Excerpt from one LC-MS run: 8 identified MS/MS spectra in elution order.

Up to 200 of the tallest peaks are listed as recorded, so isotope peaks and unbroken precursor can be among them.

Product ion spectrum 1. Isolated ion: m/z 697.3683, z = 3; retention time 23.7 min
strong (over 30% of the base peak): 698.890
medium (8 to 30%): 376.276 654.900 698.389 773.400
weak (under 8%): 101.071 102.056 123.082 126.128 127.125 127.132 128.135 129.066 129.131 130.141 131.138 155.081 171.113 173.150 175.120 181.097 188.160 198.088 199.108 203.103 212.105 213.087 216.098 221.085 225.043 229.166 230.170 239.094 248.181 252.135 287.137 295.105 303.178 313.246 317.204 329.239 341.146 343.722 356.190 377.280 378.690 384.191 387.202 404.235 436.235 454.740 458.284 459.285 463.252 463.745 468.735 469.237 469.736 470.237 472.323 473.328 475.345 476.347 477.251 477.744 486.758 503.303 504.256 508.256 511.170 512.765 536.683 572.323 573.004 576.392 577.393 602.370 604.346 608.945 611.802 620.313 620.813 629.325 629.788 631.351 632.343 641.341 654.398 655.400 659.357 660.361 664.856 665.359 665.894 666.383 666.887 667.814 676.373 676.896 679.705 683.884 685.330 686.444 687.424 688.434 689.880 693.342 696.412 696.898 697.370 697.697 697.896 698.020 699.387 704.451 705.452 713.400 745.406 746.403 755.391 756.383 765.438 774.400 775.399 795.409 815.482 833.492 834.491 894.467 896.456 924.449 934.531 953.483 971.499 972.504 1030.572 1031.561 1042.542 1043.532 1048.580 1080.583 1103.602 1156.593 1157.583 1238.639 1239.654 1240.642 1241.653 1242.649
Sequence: [TMT6plex]-VENSNPTANTEQTVK[TMT6plex] [fairly confident, 90%]
Measured neutral mass: 2089.083 Da
Peak identities: [(376.276, "y1"), (475.345, "y2"), (576.392, "y3"), (704.451, "y4"), (833.492, "y5"), (1048.580, "y7"), (329.239, "b1"), (458.284, "b2"), (572.323, "b3"), (659.357, "b4"), (773.400, "b5"), (971.499, "b7"), (1042.542, "b8"), (686.444, "y4-H2O"), (687.424, "y4-NH3"), (343.722, "y4-H2O++"), (815.482, "y5-H2O"), (1030.572, "y7-H2O"), (1031.561, "y7-NH3"), (641.341, "b4-H2O"), (755.391, "b5-H2O"), (953.483, "b7-H2O"), (745.406, "a5"), (287.137, "internal-TAN"), (384.191, "internal-NPTA"), (101.071, "imm(Q)"), (102.056, "imm(E)"), (230.170, "whole tag"), (126.128, "tag reporter"), (127.125, "tag reporter"), (127.132, "tag reporter"), (128.135, "tag reporter"), (129.131, "tag reporter"), (130.141, "tag reporter"), (131.138, "tag reporter"), (377.280, "y1 13C"), (459.285, "b2 13C"), (476.347, "y2 13C"), (577.393, "y3 13C"), (660.361, "b4 13C"), (688.434, "y4-NH3 13C"), (705.452, "y4 13C"), (746.403, "a5 13C"), (774.400, "b5 13C"), (775.399, "b5 13C2"), (834.491, "y5 13C"), (972.504, "b7 13C")]

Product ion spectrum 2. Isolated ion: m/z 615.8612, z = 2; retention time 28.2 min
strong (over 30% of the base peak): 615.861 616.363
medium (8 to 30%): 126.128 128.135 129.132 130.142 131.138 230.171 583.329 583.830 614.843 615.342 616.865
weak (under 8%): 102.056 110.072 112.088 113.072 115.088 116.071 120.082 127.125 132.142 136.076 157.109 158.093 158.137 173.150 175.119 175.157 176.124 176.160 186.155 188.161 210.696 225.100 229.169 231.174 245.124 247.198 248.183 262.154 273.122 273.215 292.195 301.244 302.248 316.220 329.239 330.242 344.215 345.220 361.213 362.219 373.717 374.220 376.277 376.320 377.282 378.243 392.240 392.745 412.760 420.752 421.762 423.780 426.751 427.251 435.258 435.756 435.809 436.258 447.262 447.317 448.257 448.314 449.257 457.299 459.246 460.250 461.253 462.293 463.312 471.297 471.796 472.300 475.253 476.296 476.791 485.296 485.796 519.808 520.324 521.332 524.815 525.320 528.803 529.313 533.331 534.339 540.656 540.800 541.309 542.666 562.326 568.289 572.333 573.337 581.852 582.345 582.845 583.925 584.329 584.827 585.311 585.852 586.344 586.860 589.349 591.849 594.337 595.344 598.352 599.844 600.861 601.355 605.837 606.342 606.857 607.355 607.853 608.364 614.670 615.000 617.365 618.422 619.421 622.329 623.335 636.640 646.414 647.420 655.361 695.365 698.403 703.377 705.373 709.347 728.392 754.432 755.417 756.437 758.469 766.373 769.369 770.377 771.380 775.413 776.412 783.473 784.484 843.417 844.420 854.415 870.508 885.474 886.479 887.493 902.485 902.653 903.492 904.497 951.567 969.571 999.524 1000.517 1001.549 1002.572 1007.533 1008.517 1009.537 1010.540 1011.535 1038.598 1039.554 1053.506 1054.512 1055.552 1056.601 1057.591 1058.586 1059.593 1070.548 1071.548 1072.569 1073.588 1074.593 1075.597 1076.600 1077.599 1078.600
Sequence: [TMT6plex]-VFGLHSVSR [confident, 99%]
Measured neutral mass: 1229.708 Da
Peak identities: [(175.119, "y1"), (262.154, "y2"), (448.257, "y4"), (585.311, "y5"), (698.403, "y6"), (755.417, "y7"), (902.485, "y8"), (329.239, "b1"), (533.331, "b3"), (646.414, "b4"), (783.473, "b5"), (392.240, "b5++"), (870.508, "b6"), (435.756, "b6++"), (969.571, "b7"), (485.296, "b7++"), (1056.601, "b8"), (528.803, "b8++"), (157.109, "y1-H2O"), (158.093, "y1-NH3"), (245.124, "y2-NH3"), (568.289, "y5-NH3"), (426.751, "b6-H2O++"), (951.567, "b7-H2O"), (1038.598, "b8-H2O"), (519.808, "b8-H2O++"), (301.244, "a1"), (448.314, "a2"), (618.422, "a4"), (606.857, "p-H2O++"), (607.355, "p-NH3++"), (615.861, "p++"), (225.100, "internal-HS"), (110.072, "imm(H)"), (112.088, "imm(R-NH3)"), (120.082, "imm(F)"), (230.171, "whole tag"), (126.128, "tag reporter"), (127.125, "tag reporter"), (128.135, "tag reporter"), (129.132, "tag reporter"), (130.142, "tag reporter"), (131.138, "tag reporter"), (132.142, "tag reporter 13C"), (176.124, "y1 13C"), (231.174, "whole tag 13C"), (302.248, "a1 13C"), (330.242, "b1 13C"), (392.745, "b5++ 13C"), (427.251, "b6-H2O++ 13C"), (436.258, "b6++ 13C"), (449.257, "y4 13C"), (485.796, "b7++ 13C"), (534.339, "b3 13C"), (607.853, "p-NH3++ 13C"), (616.363, "p++ 13C"), (616.865, "p++ 13C2"), (617.365, "p++ 13C3"), (619.421, "a4 13C"), (647.420, "b4 13C"), (903.492, "y8 13C"), (904.497, "y8 13C2")]

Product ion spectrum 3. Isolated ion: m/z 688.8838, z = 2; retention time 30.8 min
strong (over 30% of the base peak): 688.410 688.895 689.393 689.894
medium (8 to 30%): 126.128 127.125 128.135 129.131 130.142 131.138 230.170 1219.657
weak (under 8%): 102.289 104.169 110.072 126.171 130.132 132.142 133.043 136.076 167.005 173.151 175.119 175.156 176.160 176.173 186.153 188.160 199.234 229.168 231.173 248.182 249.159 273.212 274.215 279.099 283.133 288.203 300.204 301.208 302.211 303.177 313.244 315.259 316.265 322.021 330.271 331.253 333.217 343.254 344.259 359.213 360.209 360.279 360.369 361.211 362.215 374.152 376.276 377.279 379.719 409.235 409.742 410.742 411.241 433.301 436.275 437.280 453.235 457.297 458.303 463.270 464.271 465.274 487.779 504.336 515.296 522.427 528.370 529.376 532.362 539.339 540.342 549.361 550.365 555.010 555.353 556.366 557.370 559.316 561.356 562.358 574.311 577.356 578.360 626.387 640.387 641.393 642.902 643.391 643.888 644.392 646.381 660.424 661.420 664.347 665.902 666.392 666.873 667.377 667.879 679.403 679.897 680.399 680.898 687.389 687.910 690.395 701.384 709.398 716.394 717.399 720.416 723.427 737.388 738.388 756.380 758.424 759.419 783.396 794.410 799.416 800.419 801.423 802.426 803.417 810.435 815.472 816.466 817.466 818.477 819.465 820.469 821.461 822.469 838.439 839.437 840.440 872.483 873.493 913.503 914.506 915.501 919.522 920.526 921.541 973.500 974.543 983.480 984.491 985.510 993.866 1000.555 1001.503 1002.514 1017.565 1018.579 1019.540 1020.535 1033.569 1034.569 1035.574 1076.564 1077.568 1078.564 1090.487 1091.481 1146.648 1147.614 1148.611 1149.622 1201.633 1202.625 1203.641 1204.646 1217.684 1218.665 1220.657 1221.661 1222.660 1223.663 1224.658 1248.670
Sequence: [TMT6plex]-AYIC[Carbamidomethyl]TYK[TMT6plex] [confident, 99%]
Measured neutral mass: 1375.753 Da
Peak identities: [(376.276, "y1"), (539.339, "y2"), (640.387, "y3"), (800.419, "y4"), (913.503, "y5"), (1076.564, "y6"), (301.208, "b1"), (464.271, "b2"), (577.356, "b3"), (737.388, "b4"), (838.439, "b5"), (1001.503, "b6"), (783.396, "y4-NH3"), (983.480, "b6-H2O"), (273.212, "a1"), (436.275, "a2"), (549.361, "a3"), (810.435, "a5"), (973.500, "a6"), (133.043, "imm(C(cam))"), (136.076, "imm(Y)"), (230.170, "whole tag"), (126.128, "tag reporter"), (127.125, "tag reporter"), (128.135, "tag reporter"), (129.131, "tag reporter"), (130.132, "tag reporter"), (130.142, "tag reporter"), (131.138, "tag reporter"), (132.142, "tag reporter 13C"), (231.173, "whole tag 13C"), (274.215, "a1 13C"), (302.211, "b1 13C"), (377.279, "y1 13C"), (437.280, "a2 13C"), (465.274, "b2 13C"), (540.342, "y2 13C"), (550.365, "a3 13C"), (578.360, "b3 13C"), (641.393, "y3 13C"), (738.388, "b4 13C"), (801.423, "y4 13C"), (802.426, "y4 13C2"), (839.437, "b5 13C"), (840.440, "b5 13C2"), (914.506, "y5 13C"), (915.501, "y5 13C2"), (984.491, "b6-H2O 13C"), (1002.514, "b6 13C"), (1077.568, "y6 13C"), (1078.564, "y6 13C2")]
Probably mixed in: [TMT6plex]-INVC[Carbamidomethyl]VGQK[TMT6plex] (2+), giving b2 457.297, y2 504.336, b3 556.366, y3 561.356, y4 660.424, b4 716.394, b6 872.483, y6 919.522, y7 1033.569

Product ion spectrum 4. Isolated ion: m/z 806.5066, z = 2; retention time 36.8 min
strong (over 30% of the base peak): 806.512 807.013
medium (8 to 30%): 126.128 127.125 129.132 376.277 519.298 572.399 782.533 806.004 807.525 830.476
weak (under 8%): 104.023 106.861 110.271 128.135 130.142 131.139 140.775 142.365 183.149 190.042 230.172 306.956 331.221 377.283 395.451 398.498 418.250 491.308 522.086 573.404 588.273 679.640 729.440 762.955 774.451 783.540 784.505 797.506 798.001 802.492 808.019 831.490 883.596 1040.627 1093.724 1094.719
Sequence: [TMT6plex]-TSTPLTPLPVK[TMT6plex] [confident, 99%]
Measured neutral mass: 1610.999 Da
Peak identities: [(376.277, "y1"), (572.399, "y3"), (782.533, "y5"), (883.596, "y6"), (1093.724, "y8"), (331.221, "b1"), (418.250, "b2"), (519.298, "b3"), (729.440, "b5"), (830.476, "b6"), (1040.627, "b8"), (491.308, "a3"), (802.492, "a6"), (797.506, "p-H2O++"), (806.512, "p++"), (230.172, "whole tag"), (126.128, "tag reporter"), (127.125, "tag reporter"), (128.135, "tag reporter"), (129.132, "tag reporter"), (130.142, "tag reporter"), (131.139, "tag reporter"), (377.283, "y1 13C"), (573.404, "y3 13C"), (783.540, "y5 13C"), (798.001, "p-H2O++ 13C"), (807.013, "p++ 13C"), (1094.719, "y8 13C")]

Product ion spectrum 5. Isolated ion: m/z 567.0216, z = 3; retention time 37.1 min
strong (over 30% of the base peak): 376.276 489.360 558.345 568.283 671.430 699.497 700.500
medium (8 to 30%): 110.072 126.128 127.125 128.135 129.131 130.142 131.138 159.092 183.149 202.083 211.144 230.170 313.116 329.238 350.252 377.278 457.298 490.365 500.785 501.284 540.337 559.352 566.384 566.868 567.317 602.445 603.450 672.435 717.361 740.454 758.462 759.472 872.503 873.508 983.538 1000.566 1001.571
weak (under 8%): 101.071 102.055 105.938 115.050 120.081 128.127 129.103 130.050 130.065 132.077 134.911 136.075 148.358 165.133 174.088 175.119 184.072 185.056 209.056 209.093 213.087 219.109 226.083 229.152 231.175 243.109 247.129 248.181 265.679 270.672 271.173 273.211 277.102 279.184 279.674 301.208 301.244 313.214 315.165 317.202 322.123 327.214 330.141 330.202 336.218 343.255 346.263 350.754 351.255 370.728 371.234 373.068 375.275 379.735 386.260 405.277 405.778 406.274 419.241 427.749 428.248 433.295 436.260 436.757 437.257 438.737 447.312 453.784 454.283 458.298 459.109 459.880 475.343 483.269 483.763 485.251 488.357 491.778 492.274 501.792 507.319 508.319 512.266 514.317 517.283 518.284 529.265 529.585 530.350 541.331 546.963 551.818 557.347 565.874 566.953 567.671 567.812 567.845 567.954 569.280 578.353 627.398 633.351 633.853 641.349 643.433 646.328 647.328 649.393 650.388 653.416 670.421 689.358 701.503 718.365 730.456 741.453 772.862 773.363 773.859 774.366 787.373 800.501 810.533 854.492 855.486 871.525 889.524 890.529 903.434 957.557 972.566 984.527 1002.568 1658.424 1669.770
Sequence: [TMT6plex]-VQTLSNQPLLK[TMT6plex] [confident, 99%]
Measured neutral mass: 1698.043 Da
Peak identities: [(376.276, "y1"), (489.360, "y2"), (602.445, "y3"), (699.497, "y4"), (350.252, "y4++"), (329.238, "b1"), (457.298, "b2"), (558.345, "b3"), (671.430, "b4"), (758.462, "b5"), (872.503, "b6"), (1000.566, "b7"), (810.533, "y5-NH3"), (540.337, "b3-H2O"), (653.416, "b4-H2O"), (740.454, "b5-H2O"), (854.492, "b6-H2O"), (983.538, "b7-NH3"), (301.244, "a1"), (530.350, "a3"), (643.433, "a4"), (972.566, "a7"), (174.088, "internal-SN-CO"), (183.149, "internal-PL-CO"), (184.072, "internal-SN-H2O"), (202.083, "internal-SN"), (211.144, "internal-PL"), (243.109, "internal-NQ"), (315.165, "internal-LSN"), (330.141, "internal-SNQ"), (101.071, "imm(Q)"), (230.170, "whole tag"), (126.128, "tag reporter"), (127.125, "tag reporter"), (128.127, "tag reporter"), (128.135, "tag reporter"), (129.131, "tag reporter"), (130.142, "tag reporter"), (131.138, "tag reporter"), (231.175, "whole tag 13C"), (350.754, "y4++ 13C"), (351.255, "y4++ 13C2"), (377.278, "y1 13C"), (458.298, "b2 13C"), (490.365, "y2 13C"), (559.352, "b3 13C"), (603.450, "y3 13C"), (672.435, "b4 13C"), (700.500, "y4 13C"), (701.503, "y4 13C2"), (741.453, "b5-H2O 13C"), (759.472, "b5 13C"), (873.508, "b6 13C"), (1001.571, "b7 13C"), (1002.568, "b7 13C2")]

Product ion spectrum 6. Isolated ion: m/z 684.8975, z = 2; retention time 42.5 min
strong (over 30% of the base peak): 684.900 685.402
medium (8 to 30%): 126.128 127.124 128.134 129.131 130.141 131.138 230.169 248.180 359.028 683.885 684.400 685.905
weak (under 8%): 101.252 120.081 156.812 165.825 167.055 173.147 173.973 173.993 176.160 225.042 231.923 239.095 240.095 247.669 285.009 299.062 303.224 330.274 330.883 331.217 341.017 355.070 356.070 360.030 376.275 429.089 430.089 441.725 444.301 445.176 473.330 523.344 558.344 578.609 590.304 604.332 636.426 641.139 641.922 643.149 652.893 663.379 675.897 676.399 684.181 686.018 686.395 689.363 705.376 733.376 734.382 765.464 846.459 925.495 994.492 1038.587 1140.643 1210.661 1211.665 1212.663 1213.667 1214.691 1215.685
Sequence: [TMT6plex]-TLC[Carbamidomethyl]EIFK[TMT6plex] [confident, 99%]
Measured neutral mass: 1367.780 Da
Peak identities: [(376.275, "y1"), (523.344, "y2"), (636.426, "y3"), (765.464, "y4"), (925.495, "y5"), (1038.587, "y6"), (331.217, "b1"), (444.301, "b2"), (604.332, "b3"), (733.376, "b4"), (846.459, "b5"), (303.224, "a1"), (705.376, "a4"), (675.897, "p-H2O++"), (684.900, "p++"), (120.081, "imm(F)"), (230.169, "whole tag"), (126.128, "tag reporter"), (127.124, "tag reporter"), (128.134, "tag reporter"), (129.131, "tag reporter"), (130.141, "tag reporter"), (131.138, "tag reporter"), (676.399, "p-H2O++ 13C"), (685.402, "p++ 13C"), (685.905, "p++ 13C2"), (734.382, "b4 13C")]

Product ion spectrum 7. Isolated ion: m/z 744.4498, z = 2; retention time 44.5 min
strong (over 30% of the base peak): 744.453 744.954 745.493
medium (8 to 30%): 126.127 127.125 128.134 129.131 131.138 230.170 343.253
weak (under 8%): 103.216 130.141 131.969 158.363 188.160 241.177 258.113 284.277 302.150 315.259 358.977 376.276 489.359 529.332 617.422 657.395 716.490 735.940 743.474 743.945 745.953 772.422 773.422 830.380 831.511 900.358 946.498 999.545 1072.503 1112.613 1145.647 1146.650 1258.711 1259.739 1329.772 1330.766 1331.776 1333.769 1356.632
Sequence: [TMT6plex]-IWQDVQLK[TMT6plex] [confident, 99%]
Measured neutral mass: 1486.885 Da
Peak identities: [(376.276, "y1"), (489.359, "y2"), (617.422, "y3"), (716.490, "y4"), (831.511, "y5"), (1145.647, "y7"), (343.253, "b1"), (529.332, "b2"), (657.395, "b3"), (772.422, "b4"), (999.545, "b6"), (1112.613, "b7"), (315.259, "a1"), (735.940, "p-NH3++"), (744.453, "p++"), (230.170, "whole tag"), (126.127, "tag reporter"), (127.125, "tag reporter"), (128.134, "tag reporter"), (129.131, "tag reporter"), (130.141, "tag reporter"), (131.138, "tag reporter"), (744.954, "p++ 13C"), (773.422, "b4 13C"), (1146.650, "y7 13C")]

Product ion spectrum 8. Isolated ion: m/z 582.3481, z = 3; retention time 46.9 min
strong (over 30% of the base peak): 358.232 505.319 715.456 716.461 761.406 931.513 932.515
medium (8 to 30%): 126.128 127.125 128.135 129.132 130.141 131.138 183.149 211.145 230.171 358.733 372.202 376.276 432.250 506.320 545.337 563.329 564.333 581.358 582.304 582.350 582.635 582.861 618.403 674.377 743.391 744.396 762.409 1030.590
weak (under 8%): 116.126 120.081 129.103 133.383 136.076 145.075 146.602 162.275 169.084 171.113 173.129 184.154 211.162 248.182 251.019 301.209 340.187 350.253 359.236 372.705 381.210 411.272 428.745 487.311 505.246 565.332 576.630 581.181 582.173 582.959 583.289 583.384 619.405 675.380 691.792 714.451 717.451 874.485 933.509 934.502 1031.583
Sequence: [TMT6plex]-AMLESIGVPLEK[TMT6plex] [confident, 99%]
Measured neutral mass: 1744.022 Da
Peak identities: [(376.276, "y1"), (505.319, "y2"), (618.403, "y3"), (715.456, "y4"), (358.232, "y4++"), (301.209, "b1"), (432.250, "b2"), (545.337, "b3"), (674.377, "b4"), (761.406, "b5"), (874.485, "b6"), (931.513, "b7"), (1030.590, "b8"), (487.311, "y2-H2O"), (743.391, "b5-H2O"), (582.350, "p+++"), (171.113, "internal-IG"), (183.149, "internal-PL-CO"), (211.145, "internal-PL"), (340.187, "internal-PLE"), (230.171, "whole tag"), (126.128, "tag reporter"), (127.125, "tag reporter"), (128.135, "tag reporter"), (129.132, "tag reporter"), (130.141, "tag reporter"), (131.138, "tag reporter"), (184.154, "internal-PL-CO 13C"), (358.733, "y4++ 13C"), (359.236, "y4++ 13C2"), (506.320, "y2 13C"), (619.405, "y3 13C"), (675.380, "b4 13C"), (716.461, "y4 13C"), (744.396, "b5-H2O 13C"), (762.409, "b5 13C"), (932.515, "b7 13C")]

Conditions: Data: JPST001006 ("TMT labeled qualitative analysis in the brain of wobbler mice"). The biological source of the sample is Mus musculus. Sample details: material: brain; tmt mix: wobbler and wild type; fraction: 5. Protease for the digest: trypsin. Acquisition instrument: Q Exactive.